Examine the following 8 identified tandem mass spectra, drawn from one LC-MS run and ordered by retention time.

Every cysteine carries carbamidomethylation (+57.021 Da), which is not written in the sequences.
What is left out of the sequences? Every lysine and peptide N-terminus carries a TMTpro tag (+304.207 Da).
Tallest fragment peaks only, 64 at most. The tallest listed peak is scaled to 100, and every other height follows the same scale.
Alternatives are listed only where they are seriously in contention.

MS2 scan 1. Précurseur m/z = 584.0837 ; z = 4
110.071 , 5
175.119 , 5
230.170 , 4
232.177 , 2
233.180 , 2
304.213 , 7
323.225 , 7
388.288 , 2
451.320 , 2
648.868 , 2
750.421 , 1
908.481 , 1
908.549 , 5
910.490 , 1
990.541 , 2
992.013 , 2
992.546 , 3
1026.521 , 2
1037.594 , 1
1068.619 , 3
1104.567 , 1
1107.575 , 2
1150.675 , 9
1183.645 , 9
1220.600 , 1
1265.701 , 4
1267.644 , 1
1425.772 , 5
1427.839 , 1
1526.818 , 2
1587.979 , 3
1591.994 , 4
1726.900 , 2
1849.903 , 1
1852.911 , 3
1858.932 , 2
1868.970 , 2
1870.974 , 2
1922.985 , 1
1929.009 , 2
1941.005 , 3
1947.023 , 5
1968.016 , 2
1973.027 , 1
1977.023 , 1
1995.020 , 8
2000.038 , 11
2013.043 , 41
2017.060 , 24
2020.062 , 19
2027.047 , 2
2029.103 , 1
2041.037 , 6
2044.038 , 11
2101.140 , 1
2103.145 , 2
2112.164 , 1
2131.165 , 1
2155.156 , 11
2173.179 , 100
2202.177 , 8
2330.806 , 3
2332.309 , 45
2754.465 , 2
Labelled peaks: 1183.645: b5; 1150.675: y7; 304.213: y2²⁺; 175.119: y1; 908.549: y5; 1425.772: b7; 1265.701: y8; 1068.619: b4; 648.868: b6²⁺; 1726.900: b10; 1526.818: b8; 1037.594: y6
Rank 1: SKEDDLETAEKR
Reliability: 0.90
Not ruled out: n/a
Error: +0.0 ppm
From protein: A-kinase anchor protein 12 (Akap12, Q5QD51)

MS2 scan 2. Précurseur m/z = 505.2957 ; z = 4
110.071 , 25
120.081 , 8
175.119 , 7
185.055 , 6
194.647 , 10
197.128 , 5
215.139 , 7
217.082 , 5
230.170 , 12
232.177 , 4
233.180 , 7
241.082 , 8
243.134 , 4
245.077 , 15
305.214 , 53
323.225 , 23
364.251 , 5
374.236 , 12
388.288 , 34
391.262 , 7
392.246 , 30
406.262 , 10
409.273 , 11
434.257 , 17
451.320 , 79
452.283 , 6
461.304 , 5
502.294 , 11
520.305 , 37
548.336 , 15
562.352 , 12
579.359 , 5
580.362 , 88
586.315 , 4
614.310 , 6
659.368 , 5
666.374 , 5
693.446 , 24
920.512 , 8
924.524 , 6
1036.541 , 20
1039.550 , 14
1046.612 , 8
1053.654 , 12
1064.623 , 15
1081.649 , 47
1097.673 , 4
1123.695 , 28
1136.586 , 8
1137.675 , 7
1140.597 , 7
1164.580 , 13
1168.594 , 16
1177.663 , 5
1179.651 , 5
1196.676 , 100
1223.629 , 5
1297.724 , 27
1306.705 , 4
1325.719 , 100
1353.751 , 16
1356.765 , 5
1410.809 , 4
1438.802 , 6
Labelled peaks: 1325.719: b6; 1196.676: b5; 580.362: y2; 451.320: y1; 305.214: tag ion; 1081.649: b4; 520.305: b2; 392.246: b1; 1297.724: a6; 693.446: y3; 1064.623: b4-NH3; 548.336: int KD; 245.077: int DE; 562.352: y2-H2O; 1053.654: a4; 502.294: b2-H2O; 215.139: int EL-CO; 1438.802: b7; 217.082: int DE-CO; 1179.651: b5-NH3; 364.251: a1; 243.134: int EL; 1410.809: a7
Rank 1: SQEKDELEK
Reliability: 0.99
Not ruled out: n/a
Error: +1.2 ppm
From protein: Apoptotic chromatin condensation inducer in the nucleus (Acin1, E9PST5)

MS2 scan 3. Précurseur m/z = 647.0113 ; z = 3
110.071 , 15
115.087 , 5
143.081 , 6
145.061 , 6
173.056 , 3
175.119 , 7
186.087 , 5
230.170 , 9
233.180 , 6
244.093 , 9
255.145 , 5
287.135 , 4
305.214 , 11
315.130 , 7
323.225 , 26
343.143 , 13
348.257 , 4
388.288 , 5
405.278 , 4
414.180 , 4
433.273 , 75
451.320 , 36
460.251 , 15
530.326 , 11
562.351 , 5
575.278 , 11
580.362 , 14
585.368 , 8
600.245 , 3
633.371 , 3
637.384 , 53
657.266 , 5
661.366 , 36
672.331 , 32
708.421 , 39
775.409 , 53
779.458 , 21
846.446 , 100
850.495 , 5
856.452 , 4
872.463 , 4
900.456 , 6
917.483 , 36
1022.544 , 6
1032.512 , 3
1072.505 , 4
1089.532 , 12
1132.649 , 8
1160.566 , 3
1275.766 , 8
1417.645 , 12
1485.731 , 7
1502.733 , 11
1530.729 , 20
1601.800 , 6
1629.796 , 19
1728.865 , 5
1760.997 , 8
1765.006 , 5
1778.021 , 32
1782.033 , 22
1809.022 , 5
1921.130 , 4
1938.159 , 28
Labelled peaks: 846.446: b5; 433.273: b1; 637.384: y3; 775.409: b4; 708.421: y4; 917.483: b6; 661.366: b3; 451.320: y1; 779.458: y5; 580.362: y2; 343.143: int PMN; 1089.532: b8; 305.214: tag ion; 530.326: b2; 244.093: int ADG; 315.130: int AADG; 143.081: int AA; 145.061: int DG-CO; 1022.544: y8; 900.456: b6-NH3; 562.351: y2-H2O; 186.087: int NA; 115.087: int AA-CO; 850.495: y6; 1072.505: b8-NH3; 414.180: int PMNA; 405.278: a1; 1160.566: b9; 1032.512: b7; 600.245: int PMNAAD; 173.056: int DG; 633.371: a3
Rank 1: QPMNAADGAAAGEK
Reliability: 0.99
Not ruled out: n/a
Error: -0.3 ppm
From protein: Amino acid transporter heavy chain SLC3A2 (Slc3a2, Q794F9)

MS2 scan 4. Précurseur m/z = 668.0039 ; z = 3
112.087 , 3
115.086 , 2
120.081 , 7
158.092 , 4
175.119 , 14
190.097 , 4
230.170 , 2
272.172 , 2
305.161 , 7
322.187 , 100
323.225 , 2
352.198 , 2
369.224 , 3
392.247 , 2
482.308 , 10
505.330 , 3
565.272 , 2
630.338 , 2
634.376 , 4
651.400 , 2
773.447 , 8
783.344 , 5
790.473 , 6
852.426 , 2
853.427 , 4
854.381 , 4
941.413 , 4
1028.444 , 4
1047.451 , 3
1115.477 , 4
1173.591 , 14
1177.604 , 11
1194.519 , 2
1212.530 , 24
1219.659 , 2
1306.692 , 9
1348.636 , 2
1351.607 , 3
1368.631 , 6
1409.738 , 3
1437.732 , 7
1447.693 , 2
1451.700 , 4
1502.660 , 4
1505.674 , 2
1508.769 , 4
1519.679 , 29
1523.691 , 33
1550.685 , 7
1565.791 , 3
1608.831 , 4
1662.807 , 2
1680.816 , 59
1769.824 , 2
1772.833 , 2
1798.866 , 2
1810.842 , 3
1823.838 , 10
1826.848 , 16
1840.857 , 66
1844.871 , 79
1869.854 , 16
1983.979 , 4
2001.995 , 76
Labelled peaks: 322.187: y2; 2001.995: p; 1680.816: b14; 1212.530: y12; 175.119: y1; 1306.692: b10; 773.447: b4-NH3; 120.081: F immonium; 1437.732: b11; 305.161: y2-NH3; 790.473: b4; 1368.631: y13; 783.344: y7; 941.413: y9; 158.092: y1-NH3; 1508.769: b12; 1028.444: y10; 854.381: y8; 1115.477: y11; 634.376: b3; 505.330: b2; 1565.791: b13; 112.087: R-NH3 immonium; 1409.738: a11; 1351.607: y13-NH3; 392.247: b1; 1194.519: y12-H2O; 1219.659: b9; 1662.807: b14-H2O; 565.272: y5
Rank 1: SLERPSSSASMAGDFR
Reliability: 0.99
Not ruled out: n/a
Error: -0.6 ppm
From protein: Sorbin and SH3 domain-containing protein 2 (Sorbs2, O35413)

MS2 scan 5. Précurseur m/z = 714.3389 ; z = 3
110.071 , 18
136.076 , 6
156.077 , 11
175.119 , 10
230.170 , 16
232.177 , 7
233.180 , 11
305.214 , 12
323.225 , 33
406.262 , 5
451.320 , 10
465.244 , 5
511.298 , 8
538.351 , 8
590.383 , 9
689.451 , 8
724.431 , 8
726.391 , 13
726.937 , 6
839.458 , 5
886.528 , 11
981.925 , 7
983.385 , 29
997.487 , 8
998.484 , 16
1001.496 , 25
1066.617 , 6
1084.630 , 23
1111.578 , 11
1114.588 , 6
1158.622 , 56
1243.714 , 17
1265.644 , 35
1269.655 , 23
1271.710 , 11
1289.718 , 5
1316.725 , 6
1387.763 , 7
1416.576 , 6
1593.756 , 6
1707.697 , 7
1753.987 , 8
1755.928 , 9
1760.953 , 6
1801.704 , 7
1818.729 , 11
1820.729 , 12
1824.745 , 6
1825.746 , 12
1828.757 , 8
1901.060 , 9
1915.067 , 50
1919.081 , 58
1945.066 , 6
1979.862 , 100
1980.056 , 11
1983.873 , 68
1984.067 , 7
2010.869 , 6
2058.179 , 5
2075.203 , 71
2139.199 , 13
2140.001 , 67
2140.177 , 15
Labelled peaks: 1158.622: y6; 983.385: b6; 305.214: tag ion; 451.320: y1; 538.351: y2; 724.431: y3; 136.076: Y immonium; 839.458: y4; 465.244: b1
Rank 1: CCGGEDYRDWSK
Reliability: 0.90
Not ruled out: n/a
Error: -0.7 ppm

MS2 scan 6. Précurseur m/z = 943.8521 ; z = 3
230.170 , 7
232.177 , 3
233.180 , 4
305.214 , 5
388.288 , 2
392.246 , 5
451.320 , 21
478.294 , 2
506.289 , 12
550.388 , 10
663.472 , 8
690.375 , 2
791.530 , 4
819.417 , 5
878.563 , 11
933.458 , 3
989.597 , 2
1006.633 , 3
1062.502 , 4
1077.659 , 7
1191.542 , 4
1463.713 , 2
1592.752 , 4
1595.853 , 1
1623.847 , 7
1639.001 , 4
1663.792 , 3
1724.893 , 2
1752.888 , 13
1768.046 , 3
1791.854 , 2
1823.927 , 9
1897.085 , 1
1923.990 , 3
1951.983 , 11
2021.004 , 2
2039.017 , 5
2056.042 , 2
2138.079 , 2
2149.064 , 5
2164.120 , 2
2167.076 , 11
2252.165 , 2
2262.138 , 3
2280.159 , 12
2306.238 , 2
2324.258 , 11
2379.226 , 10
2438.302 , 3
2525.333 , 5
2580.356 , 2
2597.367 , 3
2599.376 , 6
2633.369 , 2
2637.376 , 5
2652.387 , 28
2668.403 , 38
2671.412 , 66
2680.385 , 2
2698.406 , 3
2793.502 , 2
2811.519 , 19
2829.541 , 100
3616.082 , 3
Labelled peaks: 2829.541: p; 451.320: y1; 1752.888: b10; 2280.159: b15; 506.289: b2; 878.563: y5; 2167.076: b14; 1951.983: b12; 2324.258: y15; 550.388: y2; 2379.226: b16; 1823.927: b11; 663.472: y3; 1077.659: y7; 1623.847: b9; 392.246: b1; 2039.017: b13; 819.417: b5; 305.214: tag ion; 2149.064: b14-H2O; 1191.542: b8; 1639.001: y9; 1062.502: b7; 791.530: y4; 933.458: b6; 2438.302: y16; 1768.046: y10; 1923.990: a12; 2262.138: b15-H2O; 690.375: b4; 478.294: a2; 2021.004: b13-H2O; 1724.893: a10; 2252.165: a15; 2306.238: y15-H2O; 989.597: y6-NH3; 1595.853: a9; 1897.085: y11
Rank 1: SNPSENEEKEAQSQLVK
Reliability: 0.99
Not ruled out: n/a
Error: +0.3 ppm
From protein: DnaJ homolog subfamily C member 3 (Dnajc3, Q9R0T3)

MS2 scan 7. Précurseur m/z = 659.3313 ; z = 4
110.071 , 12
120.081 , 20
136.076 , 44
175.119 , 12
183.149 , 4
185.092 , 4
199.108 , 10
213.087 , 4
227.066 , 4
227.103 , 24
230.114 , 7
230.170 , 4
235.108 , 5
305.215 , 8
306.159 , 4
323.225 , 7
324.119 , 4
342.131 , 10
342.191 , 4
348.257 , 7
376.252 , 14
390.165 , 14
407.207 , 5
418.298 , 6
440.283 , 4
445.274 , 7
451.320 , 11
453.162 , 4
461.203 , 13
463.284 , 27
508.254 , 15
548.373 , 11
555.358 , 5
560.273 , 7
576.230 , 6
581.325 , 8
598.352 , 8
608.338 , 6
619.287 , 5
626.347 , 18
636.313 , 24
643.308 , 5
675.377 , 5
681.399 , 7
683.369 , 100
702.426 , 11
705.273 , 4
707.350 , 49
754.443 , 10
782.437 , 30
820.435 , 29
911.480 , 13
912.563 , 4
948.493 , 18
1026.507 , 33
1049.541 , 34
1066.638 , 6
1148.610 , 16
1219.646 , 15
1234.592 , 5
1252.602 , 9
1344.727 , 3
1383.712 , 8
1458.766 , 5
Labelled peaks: 683.369: b4; 707.350: y6; 136.076: Y immonium; 1049.541: y9; 1026.507: b7; 782.437: b5; 820.435: y7; 463.284: b2; 636.313: y5; 227.103: int PE; 626.347: b3; 948.493: y8; 1148.610: y10; 1219.646: y11; 508.254: y4; 376.252: b1; 390.165: int PEY; 461.203: int PEYA; 911.480: b6; 175.119: y1; 199.108: int PE-CO; 342.131: int EDP; 754.443: a5; 1252.602: b9; 598.352: a3; 305.215: tag ion; 348.257: a1; 230.114: int TQ; 560.273: int PEYAV; 445.274: b2-H2O; 608.338: b3-H2O; 1234.592: b9-H2O; 619.287: y5-NH3; 407.207: y3; 235.108: int YA; 306.159: y2; 185.092: int DP-CO; 213.087: int DP; 324.119: int EDP-H2O
Rank 1: ASYGVEDPEYAVTQLAQTTMR
Reliability: 0.99
Not ruled out: n/a
Error: -0.3 ppm
From protein: Stomatin-like protein 2, mitochondrial (Stoml2, Q4FZT0)

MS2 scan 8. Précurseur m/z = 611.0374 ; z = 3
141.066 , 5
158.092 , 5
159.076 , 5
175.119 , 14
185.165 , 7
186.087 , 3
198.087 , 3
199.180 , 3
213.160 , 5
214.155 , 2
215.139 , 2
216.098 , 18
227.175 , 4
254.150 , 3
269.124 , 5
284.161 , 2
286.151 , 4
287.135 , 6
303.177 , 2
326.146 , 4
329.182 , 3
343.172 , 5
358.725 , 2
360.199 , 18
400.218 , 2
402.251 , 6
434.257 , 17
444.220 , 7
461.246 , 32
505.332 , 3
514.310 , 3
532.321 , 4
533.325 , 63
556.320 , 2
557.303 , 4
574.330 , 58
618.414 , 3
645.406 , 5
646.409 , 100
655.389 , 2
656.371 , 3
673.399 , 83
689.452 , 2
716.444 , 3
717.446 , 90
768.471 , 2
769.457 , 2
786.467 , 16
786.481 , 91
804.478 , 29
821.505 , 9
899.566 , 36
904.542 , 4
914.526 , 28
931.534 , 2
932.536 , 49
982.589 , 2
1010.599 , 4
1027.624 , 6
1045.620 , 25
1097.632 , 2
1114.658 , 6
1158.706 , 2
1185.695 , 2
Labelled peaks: 646.409: b3; 786.481: y7; 717.446: b4; 673.399: y6; 533.325: b2; 574.330: y5; 932.536: b6; 899.566: y8; 461.246: y4; 804.478: b5; 914.526: b6-H2O; 1045.620: b7; 360.199: y3; 216.098: int SQ; 434.257: b1; 786.467: b5-H2O; 175.119: y1; 185.165: int VL-CO; 444.220: y4-NH3; 1027.624: y9; 287.135: int ASQ; 1114.658: y10; 159.076: int AS; 213.160: int VL; 269.124: int ASQ-H2O; 158.092: y1-NH3; 343.172: y3-NH3; 141.066: int AS-H2O; 904.542: a6; 557.303: y5-NH3; 227.175: int LL; 1010.599: y9-NH3; 286.151: y2-NH3; 618.414: a3; 199.180: int LL-CO; 505.332: a2; 186.087: int GQ; 656.371: y6-NH3; 198.087: int SQ-H2O; 329.182: int SQL; 400.218: int LASQ; 769.457: y7-NH3; 303.177: y2; 768.471: y7-H2O; 556.320: y5-H2O; 215.139: int LT; 689.452: a4; 1097.632: y10-NH3; 1185.695: y11; 655.389: y6-H2O; 1158.706: b8
Rank 1: EVLASQLLVLTGQR
Reliability: 0.99
Not ruled out: n/a
Error: +0.2 ppm

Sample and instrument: The sample comes from Rattus norvegicus. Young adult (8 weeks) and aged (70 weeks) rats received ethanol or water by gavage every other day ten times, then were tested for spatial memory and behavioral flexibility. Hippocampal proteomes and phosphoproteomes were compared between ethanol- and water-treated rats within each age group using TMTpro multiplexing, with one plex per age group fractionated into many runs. Experimental condition: material: hippocampus; time: aged (70 weeks old at start); tmt mix: ethanol gavage and water gavage rats; fraction: 20. Peptides were produced with trypsin as the protease. Tandem mass spectra were obtained on Q Exactive HF.